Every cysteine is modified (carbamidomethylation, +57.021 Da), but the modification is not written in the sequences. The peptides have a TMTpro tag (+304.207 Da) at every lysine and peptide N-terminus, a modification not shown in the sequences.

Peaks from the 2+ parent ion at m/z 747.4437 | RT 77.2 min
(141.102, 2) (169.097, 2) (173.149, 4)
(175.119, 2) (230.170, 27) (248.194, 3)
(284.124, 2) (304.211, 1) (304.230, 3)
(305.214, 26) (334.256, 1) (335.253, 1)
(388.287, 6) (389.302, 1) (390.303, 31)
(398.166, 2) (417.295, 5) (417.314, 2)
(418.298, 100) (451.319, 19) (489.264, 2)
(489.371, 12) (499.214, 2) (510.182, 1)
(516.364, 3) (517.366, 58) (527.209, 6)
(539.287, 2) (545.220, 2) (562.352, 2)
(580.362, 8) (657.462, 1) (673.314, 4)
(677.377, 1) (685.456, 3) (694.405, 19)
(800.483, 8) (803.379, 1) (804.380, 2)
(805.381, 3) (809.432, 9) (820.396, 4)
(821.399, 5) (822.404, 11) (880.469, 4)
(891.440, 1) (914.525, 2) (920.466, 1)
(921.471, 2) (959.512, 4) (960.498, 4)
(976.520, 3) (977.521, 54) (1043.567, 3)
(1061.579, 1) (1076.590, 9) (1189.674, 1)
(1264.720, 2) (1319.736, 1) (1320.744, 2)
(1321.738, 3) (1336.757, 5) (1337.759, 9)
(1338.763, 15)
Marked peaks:
y1 +K: 451.319
y2 +E: 580.362
y3 +N: 694.405
y4 +D: 809.432
y5 +A: 880.469
y6 +P: 977.521
y6²⁺: 489.264
y7 +V: 1076.590
b1 +L: 418.298
b2 +V: 517.366
b4 +PA: 685.456
b5 +D: 800.483
b6 +N: 914.525
b7 +E: 1043.567
y2-H2O: 562.352
y3-NH3: 677.377
y6-H2O: 959.512
y6-NH3: 960.498
a1: 390.303
a2: 489.371
a4: 657.462
internal PA-CO: 141.102
internal PA: 169.097
internal PAD: 284.124
internal PADN: 398.166
internal PADNE: 527.209
whole tag: 305.214
Interpretation: LVPADNEK 99%
Chemical formula: C54[13C]14H114N12[15N]4O20 | Share of listed intensity explained: 73% | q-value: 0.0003 | Measured neutral mass: 1492.873 Da | Order not fixed by the main ion series: none

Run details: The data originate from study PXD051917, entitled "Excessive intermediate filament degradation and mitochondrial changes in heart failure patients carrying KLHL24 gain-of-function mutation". The specimen is from Homo sapiens. Proteins were subjected to digestion with trypsin. Acquired on Orbitrap Exploris 480 with HCD.